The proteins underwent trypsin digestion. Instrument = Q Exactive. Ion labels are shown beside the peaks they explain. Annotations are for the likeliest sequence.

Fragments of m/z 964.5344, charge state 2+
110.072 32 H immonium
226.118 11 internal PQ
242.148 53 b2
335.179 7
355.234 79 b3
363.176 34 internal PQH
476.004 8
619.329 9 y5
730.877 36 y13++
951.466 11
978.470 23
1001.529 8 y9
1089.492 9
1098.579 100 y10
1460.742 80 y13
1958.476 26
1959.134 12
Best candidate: IQLIPQHPPEGVTLTER
Chance of being right: 0.90
Measured neutral mass: 1927.054 Da